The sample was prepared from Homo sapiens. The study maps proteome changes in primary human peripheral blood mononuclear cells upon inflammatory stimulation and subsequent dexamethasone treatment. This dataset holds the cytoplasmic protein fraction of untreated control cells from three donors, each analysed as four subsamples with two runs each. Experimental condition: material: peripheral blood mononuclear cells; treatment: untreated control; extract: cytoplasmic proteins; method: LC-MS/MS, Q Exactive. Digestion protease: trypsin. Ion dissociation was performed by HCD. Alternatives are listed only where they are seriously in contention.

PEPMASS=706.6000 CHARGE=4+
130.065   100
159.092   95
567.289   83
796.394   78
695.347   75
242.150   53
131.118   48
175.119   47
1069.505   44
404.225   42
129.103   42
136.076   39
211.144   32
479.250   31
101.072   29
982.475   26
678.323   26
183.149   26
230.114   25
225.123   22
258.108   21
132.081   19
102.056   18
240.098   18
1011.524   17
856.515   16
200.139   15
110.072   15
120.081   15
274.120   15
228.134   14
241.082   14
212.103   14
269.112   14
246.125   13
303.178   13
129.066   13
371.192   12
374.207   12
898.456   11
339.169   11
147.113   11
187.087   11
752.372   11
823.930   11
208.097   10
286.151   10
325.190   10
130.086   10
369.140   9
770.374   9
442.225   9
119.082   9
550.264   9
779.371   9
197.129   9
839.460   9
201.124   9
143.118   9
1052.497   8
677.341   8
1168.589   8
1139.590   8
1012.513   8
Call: LQEALQRGDKEEQEVSWTQYTQR via the M+1 peak
Confidence in the match: probable, 90%
Share of listed intensity explained: 59%; Source protein: Rho GTPase-activating protein 4 (ARHGAP4, P98171); Protein positions: 464-486; Measured neutral mass: 2822.371 Da (M+1 peak)
Peak assignments: 101.072 [Q immonium]; 102.056 [E immonium]; 136.076 [Y immonium]; 159.092 [W immonium]; 175.119 [y1]; 212.103 [internal TQ-18]; 225.123 [b2-17]; 230.114 [internal TQ]; 240.098 [internal QE-18]; 242.150 [b2]; 246.125 [internal SW-28]; 258.108 [internal QE]; 274.120 [internal SW]; 286.151 [y2-17]; 303.178 [y2]; 339.169 [y5-18^2+]; 371.192 [b3]; 404.225 [y3]; 442.225 [b4]; 550.264 [y4-17]; 567.289 [y4]; 677.341 [y5-18]; 678.323 [y5-17]; 695.347 [y5]; 779.371 [y6-17]; 796.394 [y6]; 982.475 [y7]; 1011.524 [b9]; 1069.505 [y8]